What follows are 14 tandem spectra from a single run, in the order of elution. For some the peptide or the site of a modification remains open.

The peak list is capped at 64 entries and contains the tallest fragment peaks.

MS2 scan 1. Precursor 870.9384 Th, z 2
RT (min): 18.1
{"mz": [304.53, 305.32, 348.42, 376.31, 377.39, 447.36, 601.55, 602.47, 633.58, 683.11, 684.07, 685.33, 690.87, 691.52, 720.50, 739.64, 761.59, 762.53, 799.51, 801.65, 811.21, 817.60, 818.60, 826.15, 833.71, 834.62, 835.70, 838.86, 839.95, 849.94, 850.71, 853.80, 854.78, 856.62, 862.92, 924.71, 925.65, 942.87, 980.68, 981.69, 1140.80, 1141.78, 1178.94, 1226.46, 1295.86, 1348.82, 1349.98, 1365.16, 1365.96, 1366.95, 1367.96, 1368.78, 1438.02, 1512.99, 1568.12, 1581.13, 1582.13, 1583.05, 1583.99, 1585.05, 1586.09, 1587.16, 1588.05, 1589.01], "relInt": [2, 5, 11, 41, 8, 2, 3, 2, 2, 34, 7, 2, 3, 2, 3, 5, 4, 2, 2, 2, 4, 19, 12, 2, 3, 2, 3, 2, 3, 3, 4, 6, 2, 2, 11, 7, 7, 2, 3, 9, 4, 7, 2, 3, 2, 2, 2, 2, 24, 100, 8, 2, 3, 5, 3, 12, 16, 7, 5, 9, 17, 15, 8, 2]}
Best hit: (+304.21)-APQC(+57.02)YPSSVNSAR (99%)
Explained intensity: 36%
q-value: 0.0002
Peaks accounted for: 447.36 y4; 633.58 y6; 720.50 y7; 817.60 y8; 980.68 y9; 1140.80 y10; 1365.96 y12; 683.11 y12^2+; 376.31 b1; 601.55 b3; 761.59 b4; 924.71 b5; 799.51 y8-H2O; 348.42 a1; 377.39 b1 isotope; 762.53 b4 isotope; 818.60 y8 isotope

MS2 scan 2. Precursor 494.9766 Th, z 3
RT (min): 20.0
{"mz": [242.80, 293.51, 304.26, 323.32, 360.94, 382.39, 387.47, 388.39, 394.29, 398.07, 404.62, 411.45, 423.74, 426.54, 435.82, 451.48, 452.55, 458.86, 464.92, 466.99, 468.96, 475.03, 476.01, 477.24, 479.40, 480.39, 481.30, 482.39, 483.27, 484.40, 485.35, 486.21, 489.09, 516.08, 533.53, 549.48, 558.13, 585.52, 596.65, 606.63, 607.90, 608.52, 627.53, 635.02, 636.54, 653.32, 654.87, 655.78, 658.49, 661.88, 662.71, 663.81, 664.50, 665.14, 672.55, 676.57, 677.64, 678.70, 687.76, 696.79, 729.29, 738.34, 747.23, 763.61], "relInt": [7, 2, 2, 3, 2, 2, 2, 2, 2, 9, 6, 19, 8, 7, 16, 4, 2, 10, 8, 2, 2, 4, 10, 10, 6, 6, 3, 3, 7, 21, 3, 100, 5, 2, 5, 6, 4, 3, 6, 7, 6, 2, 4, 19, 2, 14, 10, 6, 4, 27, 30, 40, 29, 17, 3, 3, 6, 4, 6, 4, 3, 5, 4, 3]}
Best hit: (+304.21)-VEETLK(+304.21)R (90%)
Explained intensity: 13%
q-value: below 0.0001
Peaks accounted for: 411.45 y4^2+; 476.01 y5^2+; 404.62 b1; 533.53 b2; 662.71 b3; 763.61 b4

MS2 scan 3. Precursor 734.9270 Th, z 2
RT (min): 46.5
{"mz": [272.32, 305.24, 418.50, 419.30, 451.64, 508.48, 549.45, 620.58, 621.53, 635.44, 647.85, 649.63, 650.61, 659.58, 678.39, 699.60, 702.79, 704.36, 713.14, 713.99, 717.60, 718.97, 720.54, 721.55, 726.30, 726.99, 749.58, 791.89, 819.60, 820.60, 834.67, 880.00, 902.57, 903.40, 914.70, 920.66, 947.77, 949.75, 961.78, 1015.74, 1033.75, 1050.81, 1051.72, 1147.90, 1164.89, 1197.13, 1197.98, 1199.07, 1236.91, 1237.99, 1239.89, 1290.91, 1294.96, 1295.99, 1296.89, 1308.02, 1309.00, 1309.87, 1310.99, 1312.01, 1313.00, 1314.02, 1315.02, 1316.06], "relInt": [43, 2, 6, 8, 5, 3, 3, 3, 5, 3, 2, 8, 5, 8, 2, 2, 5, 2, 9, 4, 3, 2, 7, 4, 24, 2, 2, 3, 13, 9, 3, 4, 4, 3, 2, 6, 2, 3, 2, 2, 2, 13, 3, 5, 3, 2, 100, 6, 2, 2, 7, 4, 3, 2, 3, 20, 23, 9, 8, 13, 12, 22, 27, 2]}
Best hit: (+304.21)-LQLAPSPADPR (50%) or anything else (50%)
Peaks accounted for: 272.32 y2; 418.50 b1; 659.58 b3; 914.70 b6; 1197.98 b9; 1294.96 b10; 1033.75 y10-H2O; 726.30 prec-H2O^2+; 1199.07 b9 isotope; 1295.99 b10 isotope

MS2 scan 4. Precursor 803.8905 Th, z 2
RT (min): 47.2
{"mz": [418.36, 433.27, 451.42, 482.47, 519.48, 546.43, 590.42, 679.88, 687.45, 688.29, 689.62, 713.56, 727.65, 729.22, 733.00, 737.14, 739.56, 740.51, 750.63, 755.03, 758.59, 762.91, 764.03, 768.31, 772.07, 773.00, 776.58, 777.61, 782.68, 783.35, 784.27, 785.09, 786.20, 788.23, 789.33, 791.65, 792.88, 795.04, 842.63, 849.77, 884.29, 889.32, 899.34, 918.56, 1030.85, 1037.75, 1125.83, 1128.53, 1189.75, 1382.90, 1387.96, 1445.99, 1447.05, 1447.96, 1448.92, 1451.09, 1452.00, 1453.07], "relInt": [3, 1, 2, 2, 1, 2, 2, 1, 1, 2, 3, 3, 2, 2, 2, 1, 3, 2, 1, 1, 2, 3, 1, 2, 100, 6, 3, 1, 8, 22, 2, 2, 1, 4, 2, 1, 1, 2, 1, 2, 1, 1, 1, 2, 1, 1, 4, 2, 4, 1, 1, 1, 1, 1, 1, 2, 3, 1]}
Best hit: (+304.21)-LTAVC(+57.02)M(+15.99)EC(+57.02)FR (90%)
Explained intensity: 7%
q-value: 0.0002
Peaks accounted for: 758.59 y5; 1189.75 y9; 418.36 b1; 689.62 b4; 1125.83 b7

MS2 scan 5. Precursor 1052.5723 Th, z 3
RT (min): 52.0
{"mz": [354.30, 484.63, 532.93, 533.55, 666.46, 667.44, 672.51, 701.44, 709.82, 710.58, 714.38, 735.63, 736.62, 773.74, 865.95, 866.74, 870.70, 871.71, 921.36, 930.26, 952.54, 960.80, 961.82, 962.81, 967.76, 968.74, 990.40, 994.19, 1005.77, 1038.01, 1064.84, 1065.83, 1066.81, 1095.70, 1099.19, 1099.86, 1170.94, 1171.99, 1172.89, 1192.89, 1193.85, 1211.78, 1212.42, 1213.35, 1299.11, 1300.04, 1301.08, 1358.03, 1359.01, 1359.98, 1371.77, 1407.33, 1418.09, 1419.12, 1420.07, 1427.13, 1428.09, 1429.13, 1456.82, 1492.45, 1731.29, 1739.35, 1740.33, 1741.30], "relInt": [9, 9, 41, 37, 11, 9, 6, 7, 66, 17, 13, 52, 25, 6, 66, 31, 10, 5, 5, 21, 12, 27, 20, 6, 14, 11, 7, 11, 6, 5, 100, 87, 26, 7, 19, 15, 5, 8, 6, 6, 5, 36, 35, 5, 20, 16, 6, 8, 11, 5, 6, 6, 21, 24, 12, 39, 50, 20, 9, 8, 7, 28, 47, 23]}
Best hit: (+42.01)-M(+15.99)LK(+304.21)PQPLQQPSQPQQPPPTQQAVAR (99%)
Explained intensity: 44%
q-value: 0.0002
Peaks accounted for: 672.51 y6; 870.70 y8; 967.76 y9; 484.63 y9^2+; 1064.84 y10; 1192.89 y11; 1418.09 y13; 709.82 y13^2+; 865.95 y16^2+; 735.63 b3; 960.80 b5; 1170.94 b7; 1299.11 b8; 1427.13 b9; 714.38 b9^2+; 1739.35 b12; 1038.01 b15-H2O^2+; 736.62 b3 isotope; 871.71 y8 isotope; 961.82 b5 isotope; 968.74 y9 isotope; 1193.85 y11 isotope; 1300.04 b8 isotope

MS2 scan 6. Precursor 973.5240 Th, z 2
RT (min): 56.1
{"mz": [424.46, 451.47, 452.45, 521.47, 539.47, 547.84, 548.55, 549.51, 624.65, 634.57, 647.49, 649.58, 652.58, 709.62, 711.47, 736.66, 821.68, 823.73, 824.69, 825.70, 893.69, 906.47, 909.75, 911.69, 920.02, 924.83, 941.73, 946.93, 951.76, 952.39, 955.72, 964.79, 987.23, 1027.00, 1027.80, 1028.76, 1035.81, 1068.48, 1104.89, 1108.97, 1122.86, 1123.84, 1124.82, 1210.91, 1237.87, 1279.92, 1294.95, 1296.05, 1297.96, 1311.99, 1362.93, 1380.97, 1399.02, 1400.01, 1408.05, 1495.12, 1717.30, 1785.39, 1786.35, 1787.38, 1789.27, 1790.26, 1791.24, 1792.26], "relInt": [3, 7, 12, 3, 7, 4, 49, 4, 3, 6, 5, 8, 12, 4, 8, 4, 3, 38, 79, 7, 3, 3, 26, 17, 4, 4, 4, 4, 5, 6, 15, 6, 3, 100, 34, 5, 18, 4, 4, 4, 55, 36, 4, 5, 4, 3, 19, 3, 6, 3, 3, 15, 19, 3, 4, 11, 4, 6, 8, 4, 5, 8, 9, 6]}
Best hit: (+304.21)-FSIGDSPDSSTPK(+304.21) (99%)
Explained intensity: 57%
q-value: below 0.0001
Peaks accounted for: 451.47 y1; 548.55 y2; 649.58 y3; 736.66 y4; 823.73 y5; 1035.81 y7; 1122.86 y8; 1237.87 y9; 1294.95 y10; 1408.05 y11; 1495.12 y12; 452.45 b1; 539.47 b2; 652.58 b3; 709.62 b4; 824.69 b5; 911.69 b6; 1210.91 b9; 1297.96 b10; 1399.02 b11; 1104.89 y8-H2O; 521.47 b2-H2O; 634.57 b3-H2O; 893.69 b6-H2O; 1279.92 b10-H2O; 1380.97 b11-H2O; 424.46 a1; 624.65 a3; 964.79 prec-H2O^2+; 549.51 y2 isotope; 825.70 b5 isotope; 1296.05 y10 isotope; 1400.01 b11 isotope

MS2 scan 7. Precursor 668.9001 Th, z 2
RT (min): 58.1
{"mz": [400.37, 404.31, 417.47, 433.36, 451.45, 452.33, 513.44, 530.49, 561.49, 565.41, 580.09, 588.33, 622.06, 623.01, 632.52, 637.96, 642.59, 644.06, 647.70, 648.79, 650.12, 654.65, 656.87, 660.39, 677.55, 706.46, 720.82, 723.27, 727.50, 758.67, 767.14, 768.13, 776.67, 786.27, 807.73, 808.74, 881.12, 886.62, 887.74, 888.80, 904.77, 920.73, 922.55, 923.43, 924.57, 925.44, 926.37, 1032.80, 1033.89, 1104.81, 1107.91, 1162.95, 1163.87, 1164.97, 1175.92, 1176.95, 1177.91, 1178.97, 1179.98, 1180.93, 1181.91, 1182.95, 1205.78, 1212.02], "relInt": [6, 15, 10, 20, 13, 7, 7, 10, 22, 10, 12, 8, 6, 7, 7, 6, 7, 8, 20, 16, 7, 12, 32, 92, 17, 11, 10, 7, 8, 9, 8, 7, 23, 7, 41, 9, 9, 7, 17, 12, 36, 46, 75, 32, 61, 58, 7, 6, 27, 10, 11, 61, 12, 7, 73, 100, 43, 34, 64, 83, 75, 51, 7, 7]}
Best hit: (+304.21)-QQVFLLER (99%)
Explained intensity: 26%
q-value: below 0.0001
Peaks accounted for: 417.47 y3; 530.49 y4; 677.55 y5; 776.67 y6; 904.77 y7; 433.36 b1; 561.49 b2; 807.73 b4; 920.73 b5; 1033.89 b6; 1162.95 b7; 400.37 y3-NH3; 513.44 y4-NH3; 758.67 y6-H2O; 886.62 y7-H2O; 887.74 y7-NH3; 642.59 b3-H2O; 632.52 a3; 808.74 b4 isotope; 888.80 y7-NH3 isotope; 1163.87 b7 isotope

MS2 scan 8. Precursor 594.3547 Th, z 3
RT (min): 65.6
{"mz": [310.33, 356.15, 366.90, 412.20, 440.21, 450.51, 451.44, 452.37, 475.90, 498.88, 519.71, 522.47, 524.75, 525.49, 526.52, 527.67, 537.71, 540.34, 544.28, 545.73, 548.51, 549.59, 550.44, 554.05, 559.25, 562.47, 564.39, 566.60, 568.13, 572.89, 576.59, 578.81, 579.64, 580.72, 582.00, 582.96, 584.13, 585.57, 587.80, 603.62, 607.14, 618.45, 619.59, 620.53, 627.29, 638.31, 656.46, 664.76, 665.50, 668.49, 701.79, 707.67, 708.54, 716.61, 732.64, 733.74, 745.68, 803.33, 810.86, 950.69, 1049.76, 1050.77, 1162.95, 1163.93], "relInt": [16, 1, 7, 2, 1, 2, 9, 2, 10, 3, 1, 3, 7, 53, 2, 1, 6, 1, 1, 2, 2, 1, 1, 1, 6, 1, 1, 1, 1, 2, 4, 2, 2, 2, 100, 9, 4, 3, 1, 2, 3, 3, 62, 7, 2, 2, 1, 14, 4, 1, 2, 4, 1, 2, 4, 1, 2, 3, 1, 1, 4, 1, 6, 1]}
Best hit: (+304.21)-SVVC(+57.02)EAVIPAK(+304.21) (99%)
Explained intensity: 68%
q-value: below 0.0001
Peaks accounted for: 451.44 y1; 522.47 y2; 619.59 y3; 310.33 y3^2+; 732.64 y4; 366.90 y4^2+; 475.90 b6^2+; 1049.76 b7; 525.49 b7^2+; 582.00 b8^2+; 452.37 y1 isotope; 620.53 y3 isotope; 733.74 y4 isotope; 1050.77 b7 isotope

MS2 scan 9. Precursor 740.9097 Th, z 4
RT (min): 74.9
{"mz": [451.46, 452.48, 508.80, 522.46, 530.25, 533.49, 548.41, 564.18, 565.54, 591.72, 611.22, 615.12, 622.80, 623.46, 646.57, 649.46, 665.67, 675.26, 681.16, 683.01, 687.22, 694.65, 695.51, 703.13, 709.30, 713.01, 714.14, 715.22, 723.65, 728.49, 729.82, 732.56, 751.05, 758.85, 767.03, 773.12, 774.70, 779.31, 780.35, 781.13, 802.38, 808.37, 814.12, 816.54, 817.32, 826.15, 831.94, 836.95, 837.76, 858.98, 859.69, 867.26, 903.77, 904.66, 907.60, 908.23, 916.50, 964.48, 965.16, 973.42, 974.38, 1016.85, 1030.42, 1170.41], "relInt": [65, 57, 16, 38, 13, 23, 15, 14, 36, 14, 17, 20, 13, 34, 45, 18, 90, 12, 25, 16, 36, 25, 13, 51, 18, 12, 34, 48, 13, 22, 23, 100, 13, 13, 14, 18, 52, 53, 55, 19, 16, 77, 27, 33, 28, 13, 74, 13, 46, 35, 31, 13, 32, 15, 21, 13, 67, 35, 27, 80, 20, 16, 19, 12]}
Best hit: (+304.21)-EVIQELNNC(+57.02)QVTVAHINATAK(+304.21) (99%)
Explained intensity: 42%
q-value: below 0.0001
Peaks accounted for: 451.46 y1; 522.46 y2; 623.46 y3; 694.65 y4; 808.37 y5; 615.12 y9^2+; 665.67 y10^2+; 715.22 y11^2+; 779.31 y12^2+; 858.98 y13^2+; 973.42 y15^2+; 649.46 y15^3+; 533.49 b2; 646.57 b3; 774.70 b4; 903.77 b5; 1016.85 b6; 767.03 b10^2+; 816.54 b11^2+; 867.26 b12^2+; 695.51 y4 isotope; 904.66 b5 isotope

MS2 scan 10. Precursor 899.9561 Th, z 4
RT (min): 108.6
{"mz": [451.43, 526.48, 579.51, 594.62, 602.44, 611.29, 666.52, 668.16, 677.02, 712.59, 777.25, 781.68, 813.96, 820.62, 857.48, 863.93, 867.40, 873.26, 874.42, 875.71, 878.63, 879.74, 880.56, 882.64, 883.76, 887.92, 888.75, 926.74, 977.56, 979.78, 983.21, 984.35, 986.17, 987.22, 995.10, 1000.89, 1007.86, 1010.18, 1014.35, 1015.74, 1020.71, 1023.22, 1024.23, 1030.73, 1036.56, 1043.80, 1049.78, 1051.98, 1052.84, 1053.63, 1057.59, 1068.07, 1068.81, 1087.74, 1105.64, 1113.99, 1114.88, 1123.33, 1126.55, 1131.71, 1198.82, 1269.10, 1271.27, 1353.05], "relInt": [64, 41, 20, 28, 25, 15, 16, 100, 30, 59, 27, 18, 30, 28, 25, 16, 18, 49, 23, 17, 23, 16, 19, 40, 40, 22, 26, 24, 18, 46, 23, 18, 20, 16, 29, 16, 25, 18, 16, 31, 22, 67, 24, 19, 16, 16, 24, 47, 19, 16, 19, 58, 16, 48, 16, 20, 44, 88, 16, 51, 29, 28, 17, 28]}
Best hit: (+304.21)-LFSGTQISTIAESEDSQESVDSVTDSQK(+304.21) (90%)
Explained intensity: 33%
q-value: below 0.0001
Peaks accounted for: 451.43 y1; 579.51 y2; 666.52 y3; 781.68 y4; 882.64 y5; 1068.81 y7; 979.78 y15^2+; 1023.22 y16^2+; 1087.74 y17^2+; 1123.33 y18^2+; 1051.98 b7; 1353.05 b10; 986.17 b16^2+; 1114.88 b18^2+; 1198.82 b20-H2O^2+; 1052.84 b7 isotope

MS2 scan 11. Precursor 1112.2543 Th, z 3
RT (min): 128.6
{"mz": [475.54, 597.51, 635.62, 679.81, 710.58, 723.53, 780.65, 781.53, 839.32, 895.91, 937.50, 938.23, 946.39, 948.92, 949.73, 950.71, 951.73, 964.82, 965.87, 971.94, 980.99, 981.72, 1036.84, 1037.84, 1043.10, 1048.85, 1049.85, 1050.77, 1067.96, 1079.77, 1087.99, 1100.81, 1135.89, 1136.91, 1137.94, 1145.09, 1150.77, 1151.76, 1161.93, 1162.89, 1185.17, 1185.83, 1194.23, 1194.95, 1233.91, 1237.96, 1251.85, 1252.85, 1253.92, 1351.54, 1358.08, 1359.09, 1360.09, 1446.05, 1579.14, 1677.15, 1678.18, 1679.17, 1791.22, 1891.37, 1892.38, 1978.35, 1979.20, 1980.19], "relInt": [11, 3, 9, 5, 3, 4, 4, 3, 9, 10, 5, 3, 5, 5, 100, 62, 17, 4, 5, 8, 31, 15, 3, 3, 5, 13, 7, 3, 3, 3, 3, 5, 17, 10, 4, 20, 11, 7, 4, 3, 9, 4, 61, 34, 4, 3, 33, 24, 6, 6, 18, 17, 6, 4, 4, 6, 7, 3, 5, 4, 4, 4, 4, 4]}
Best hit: (+304.21)-ADTQDEWTPGTAVLTSPVLVPGC(+57.02)PSK(+304.21) (90%)
Explained intensity: 52%
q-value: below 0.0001
Peaks accounted for: 635.62 y3; 949.73 y6; 475.54 y6^2+; 1048.85 y7; 1161.93 y8; 1358.08 y10; 679.81 y10^2+; 965.87 y16^2+; 964.82 b6; 1150.77 b7; 1251.85 b8; 1677.15 b13; 839.32 b13^2+; 895.91 b14^2+; 946.39 b15^2+; 1087.99 b18^2+; 950.71 y6 isotope; 1049.85 y7 isotope; 1151.76 b7 isotope; 1162.89 y8 isotope; 1252.85 b8 isotope; 1359.09 y10 isotope; 1678.18 b13 isotope

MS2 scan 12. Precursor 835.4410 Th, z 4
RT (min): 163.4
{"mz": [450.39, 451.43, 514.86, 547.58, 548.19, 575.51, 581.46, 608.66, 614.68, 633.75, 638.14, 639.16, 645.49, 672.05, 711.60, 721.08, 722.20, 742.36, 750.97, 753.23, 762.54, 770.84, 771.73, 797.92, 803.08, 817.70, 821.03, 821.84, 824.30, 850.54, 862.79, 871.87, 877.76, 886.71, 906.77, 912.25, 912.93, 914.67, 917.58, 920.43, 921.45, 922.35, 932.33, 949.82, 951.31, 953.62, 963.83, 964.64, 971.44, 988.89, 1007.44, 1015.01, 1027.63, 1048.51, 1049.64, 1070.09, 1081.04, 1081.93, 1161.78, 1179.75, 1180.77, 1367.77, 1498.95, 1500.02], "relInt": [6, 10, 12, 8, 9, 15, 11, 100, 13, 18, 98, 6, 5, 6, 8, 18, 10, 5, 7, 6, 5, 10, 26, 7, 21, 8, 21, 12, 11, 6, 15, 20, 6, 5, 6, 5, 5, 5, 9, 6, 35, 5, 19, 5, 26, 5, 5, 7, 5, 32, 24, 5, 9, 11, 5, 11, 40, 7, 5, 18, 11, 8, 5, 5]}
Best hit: (+304.21)-YGAFVK(+304.21)PAVVTVGDFPEEDYGLDEI (90%)
Explained intensity: 36%
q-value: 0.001
Peaks accounted for: 824.30 y7; 1179.75 y10; 638.14 b6^2+; 771.73 b9^2+; 821.03 b10^2+; 871.87 b11^2+; 921.45 b12^2+; 949.82 b13^2+; 1007.44 b14^2+; 1081.04 b15^2+; 912.25 b12-H2O^2+; 1180.77 y10 isotope

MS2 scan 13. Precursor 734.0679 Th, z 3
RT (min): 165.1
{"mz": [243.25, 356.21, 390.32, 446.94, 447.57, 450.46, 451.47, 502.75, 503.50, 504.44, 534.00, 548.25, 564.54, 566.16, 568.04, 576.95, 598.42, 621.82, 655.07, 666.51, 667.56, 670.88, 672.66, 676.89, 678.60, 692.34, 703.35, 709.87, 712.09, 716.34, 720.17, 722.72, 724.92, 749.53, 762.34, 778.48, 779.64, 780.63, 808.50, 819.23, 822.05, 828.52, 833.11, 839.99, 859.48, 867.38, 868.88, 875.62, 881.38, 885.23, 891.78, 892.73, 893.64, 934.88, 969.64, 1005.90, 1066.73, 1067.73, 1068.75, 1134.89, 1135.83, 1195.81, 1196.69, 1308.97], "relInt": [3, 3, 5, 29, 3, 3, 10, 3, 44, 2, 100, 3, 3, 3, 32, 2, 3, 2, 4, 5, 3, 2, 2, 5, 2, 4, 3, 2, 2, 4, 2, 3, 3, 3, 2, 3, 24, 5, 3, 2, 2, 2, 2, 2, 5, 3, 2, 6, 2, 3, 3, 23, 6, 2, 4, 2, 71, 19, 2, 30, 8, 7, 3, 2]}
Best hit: (+304.21)-FDVILLEPPLEEYYR (90%)
Explained intensity: 77%
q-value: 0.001
Peaks accounted for: 969.64 y7; 1066.73 y8; 534.00 y8^2+; 1195.81 y9; 598.42 y9^2+; 1308.97 y10; 655.07 y10^2+; 666.51 b3; 779.64 b4; 892.73 b5; 446.94 b5^2+; 1005.90 b6; 503.50 b6^2+; 1134.89 b7; 568.04 b7^2+; 667.56 b3 isotope; 780.63 b4 isotope; 893.64 b5 isotope; 1067.73 y8 isotope; 1135.83 b7 isotope; 1196.69 y9 isotope

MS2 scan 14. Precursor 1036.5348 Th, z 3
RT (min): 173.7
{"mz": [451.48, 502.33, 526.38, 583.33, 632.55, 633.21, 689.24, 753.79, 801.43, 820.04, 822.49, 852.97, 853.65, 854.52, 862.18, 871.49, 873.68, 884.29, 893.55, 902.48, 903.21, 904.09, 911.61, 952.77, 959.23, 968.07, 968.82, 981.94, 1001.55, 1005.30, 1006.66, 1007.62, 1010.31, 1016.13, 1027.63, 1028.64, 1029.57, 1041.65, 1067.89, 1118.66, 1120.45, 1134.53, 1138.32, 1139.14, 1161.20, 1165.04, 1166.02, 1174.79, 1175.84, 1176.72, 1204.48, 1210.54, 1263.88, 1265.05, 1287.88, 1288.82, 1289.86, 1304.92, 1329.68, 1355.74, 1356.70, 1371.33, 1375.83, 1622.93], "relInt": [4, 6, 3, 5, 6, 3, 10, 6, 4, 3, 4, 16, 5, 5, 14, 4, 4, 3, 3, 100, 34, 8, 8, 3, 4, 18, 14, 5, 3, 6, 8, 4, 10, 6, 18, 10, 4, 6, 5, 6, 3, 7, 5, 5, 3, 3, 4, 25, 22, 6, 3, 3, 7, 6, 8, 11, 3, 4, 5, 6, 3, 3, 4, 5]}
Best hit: (+304.21)-EVLSGFQVVLEDTVLFPEGGGQPDDR (90%)
Explained intensity: 40%
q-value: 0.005
Peaks accounted for: 502.33 y4; 801.43 y8; 1027.63 y10; 1174.79 y11; 1287.88 y12; 1165.04 b8; 1263.88 b9; 689.24 b10^2+; 902.48 b14-H2O^2+; 1028.64 y10 isotope; 1175.84 y11 isotope; 1265.05 b9 isotope

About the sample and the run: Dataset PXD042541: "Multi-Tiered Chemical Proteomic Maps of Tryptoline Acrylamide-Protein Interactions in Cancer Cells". The origin of the sample is Homo sapiens. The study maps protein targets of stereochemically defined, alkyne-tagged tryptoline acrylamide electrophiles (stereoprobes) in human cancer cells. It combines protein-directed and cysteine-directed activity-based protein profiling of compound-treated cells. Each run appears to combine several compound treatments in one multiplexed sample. Sample details: strain: Ramos; material: cells. Proteins were proteolysed with trypsin. Dissociation method: CID. The fragment scans are low resolution (about ±0.5 m/z).